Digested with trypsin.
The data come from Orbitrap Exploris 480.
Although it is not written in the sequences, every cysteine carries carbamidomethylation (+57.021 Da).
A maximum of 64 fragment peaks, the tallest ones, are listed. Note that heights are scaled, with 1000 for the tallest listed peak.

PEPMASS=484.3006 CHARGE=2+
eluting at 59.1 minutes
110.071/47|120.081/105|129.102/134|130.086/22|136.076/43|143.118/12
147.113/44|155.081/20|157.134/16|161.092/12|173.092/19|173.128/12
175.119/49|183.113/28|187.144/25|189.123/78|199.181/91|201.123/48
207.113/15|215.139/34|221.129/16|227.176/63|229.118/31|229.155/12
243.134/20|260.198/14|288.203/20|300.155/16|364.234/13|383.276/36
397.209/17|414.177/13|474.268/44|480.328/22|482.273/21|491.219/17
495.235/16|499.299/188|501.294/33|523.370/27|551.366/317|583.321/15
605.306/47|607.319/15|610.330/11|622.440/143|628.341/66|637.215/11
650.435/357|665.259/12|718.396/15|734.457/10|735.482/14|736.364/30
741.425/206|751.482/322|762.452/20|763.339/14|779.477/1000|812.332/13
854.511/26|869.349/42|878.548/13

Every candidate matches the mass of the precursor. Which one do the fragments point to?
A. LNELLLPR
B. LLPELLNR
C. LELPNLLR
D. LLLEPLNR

Candidate D, LLLEPLNR. A count of matched b and y ions gives 2 for A, 4 for B, 4 for C and 6 for D.

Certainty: firm
Peaks accounted for:
y1 175.119
a2 199.181
b2 227.176
y4-NH3 482.273
y4 499.299
y5-H2O 610.330
y5 628.341
y6 741.425
y7 854.511
Looks chimeric with: LHINEELMGELR (3+), giving y2 288.203, b3 364.234, y4 474.268, y5 605.306, b5 607.319, y6 718.396, b6 736.364